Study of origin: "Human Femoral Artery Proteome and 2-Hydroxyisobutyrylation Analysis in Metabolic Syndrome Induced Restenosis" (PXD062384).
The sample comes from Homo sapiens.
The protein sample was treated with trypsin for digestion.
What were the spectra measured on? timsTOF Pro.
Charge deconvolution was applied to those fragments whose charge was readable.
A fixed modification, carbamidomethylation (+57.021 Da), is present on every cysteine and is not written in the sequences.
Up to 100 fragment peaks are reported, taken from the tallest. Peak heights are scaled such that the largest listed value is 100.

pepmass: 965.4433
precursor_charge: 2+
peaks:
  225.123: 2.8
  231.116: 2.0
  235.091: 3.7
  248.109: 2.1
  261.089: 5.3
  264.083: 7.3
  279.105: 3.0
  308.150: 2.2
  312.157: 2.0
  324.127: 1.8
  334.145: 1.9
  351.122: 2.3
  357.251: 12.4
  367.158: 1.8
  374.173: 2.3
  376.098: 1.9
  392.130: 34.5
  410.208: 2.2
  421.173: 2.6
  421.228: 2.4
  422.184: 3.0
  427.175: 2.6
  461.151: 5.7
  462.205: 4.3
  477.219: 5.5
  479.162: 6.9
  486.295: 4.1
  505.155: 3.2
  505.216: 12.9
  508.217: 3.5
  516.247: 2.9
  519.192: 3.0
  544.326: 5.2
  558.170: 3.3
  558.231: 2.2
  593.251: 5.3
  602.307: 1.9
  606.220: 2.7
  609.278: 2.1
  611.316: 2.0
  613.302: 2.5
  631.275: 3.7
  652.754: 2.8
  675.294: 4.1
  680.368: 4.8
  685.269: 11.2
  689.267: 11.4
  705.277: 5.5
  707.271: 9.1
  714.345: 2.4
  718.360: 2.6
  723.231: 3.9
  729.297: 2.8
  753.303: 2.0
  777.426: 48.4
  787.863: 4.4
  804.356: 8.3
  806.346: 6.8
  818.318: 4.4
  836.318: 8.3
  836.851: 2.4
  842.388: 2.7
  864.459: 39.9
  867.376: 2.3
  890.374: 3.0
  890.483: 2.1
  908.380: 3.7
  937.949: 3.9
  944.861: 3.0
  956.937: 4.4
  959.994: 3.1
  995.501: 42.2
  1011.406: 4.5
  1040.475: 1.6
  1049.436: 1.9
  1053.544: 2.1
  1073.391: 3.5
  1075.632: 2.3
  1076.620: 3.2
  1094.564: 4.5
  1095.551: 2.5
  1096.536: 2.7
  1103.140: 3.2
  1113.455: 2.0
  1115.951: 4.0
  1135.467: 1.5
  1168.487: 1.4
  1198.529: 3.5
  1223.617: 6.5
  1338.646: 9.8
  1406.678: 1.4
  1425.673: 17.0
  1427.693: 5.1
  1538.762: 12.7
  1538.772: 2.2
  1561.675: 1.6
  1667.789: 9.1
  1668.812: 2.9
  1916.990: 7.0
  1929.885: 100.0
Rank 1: MMELSDEVMSPHGEPIK
Est. probability: 0.99
Matched intensity: 63%; Bonds covered: 12 of 16; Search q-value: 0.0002; Protein match: Guanylate cyclase soluble subunit alpha-1 (GUCY1A1, Q02108); Order taken from the database: H12-G13, P15-K17
Fragment matches: 1929.885 precursor, 777.426 y(7), 995.501 y(9), 864.459 y(8), 392.130 b(3), 1425.673 y(13), 505.216 b(4), 1538.762 y(14), 357.251 y(3), 689.267 b(6)-H2O, 1338.646 y(12), 707.271 b(6), 1667.789 y(15), 836.318 b(7), 1223.617 y(11), 477.219 a(4), 261.089 internal ME, 680.368 y(6), 1094.564 y(10), 956.937 precursor-NH3++, 818.318 b(7)-H2O, 486.295 y(4), 235.091 a(2), 374.173 internal MEL, 231.116 internal VM, 1135.467 b(10)-H2O